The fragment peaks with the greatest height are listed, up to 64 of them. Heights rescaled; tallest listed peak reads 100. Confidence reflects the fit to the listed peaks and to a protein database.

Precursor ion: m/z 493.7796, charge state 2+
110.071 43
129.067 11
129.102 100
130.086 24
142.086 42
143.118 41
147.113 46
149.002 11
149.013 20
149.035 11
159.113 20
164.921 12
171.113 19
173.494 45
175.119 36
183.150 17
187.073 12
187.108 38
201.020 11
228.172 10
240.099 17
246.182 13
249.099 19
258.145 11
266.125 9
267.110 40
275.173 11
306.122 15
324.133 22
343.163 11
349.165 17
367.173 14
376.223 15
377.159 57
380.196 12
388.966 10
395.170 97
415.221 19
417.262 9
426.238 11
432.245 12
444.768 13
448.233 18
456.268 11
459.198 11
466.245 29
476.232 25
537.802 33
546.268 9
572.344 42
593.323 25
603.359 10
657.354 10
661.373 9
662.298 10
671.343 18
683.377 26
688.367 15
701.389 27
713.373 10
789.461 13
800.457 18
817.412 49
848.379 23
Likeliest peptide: K[Carboxymethyl]VEPVTQK [moderate, 75%]; or something else [very low, 25%]
Marked peaks: 129.102 is y1-H2O, 147.113 is y1, 572.344 is y5, 701.389 is y6, 683.377 is y6-H2O, 130.086 is y1-NH3, 159.113 is a1, 415.221 is b3, 800.457 is y7, 376.223 is y3, 275.173 is y2, 258.145 is y2-NH3

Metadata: Origin (species): Homo sapiens. Sample conditions: material: immortalized podocytes, streptavidin pulldown; treatment: BioID bait Cdc42; genotype: wild type. Digestion: trypsin. Note that the instrument was Orbitrap Fusion.